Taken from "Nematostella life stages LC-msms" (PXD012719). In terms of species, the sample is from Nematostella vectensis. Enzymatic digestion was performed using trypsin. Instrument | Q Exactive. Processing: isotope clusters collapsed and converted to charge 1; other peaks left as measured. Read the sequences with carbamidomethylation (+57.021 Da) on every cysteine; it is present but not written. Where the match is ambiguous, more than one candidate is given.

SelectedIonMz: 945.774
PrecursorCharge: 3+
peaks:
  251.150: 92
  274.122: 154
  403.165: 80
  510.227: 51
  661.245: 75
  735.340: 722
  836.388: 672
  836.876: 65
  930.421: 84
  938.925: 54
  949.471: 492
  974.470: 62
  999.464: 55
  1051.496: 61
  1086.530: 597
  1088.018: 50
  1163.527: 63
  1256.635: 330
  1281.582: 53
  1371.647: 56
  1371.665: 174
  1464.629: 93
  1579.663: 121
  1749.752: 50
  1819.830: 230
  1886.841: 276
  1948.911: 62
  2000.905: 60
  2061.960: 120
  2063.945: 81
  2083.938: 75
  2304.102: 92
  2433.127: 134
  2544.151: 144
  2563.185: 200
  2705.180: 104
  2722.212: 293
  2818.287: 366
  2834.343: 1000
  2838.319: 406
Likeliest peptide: LCEEELNKFWDDGLHLTPQGYDR, 99%
Chemical formula: C125H183N33O41S
Matched intensity: 69%
Cleavages seen: 16 of 22
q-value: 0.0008
Ion assignments:
mz,ion
251.150,int LH
274.122,b2+
403.165,b3+
510.227,y4+
661.245,b5+
735.340,y6+
836.388,y7+
836.876,y14++
949.471,y8+
974.470,y16++
999.464,b8-NH3+
1086.530,y9+
1088.018,y18++
1163.527,b9+
1256.635,y11+
1281.582,y21++
1371.665,y12+
1464.629,b11+
1579.663,b12+
1749.752,b14+
1819.830,y15+
1886.841,b15+
2061.960,y17+
2083.938,b17-NH3+
2304.102,y19+
2433.127,y20+
2544.151,y21-H2O+
2705.180,y22-NH3+
2722.212,y22+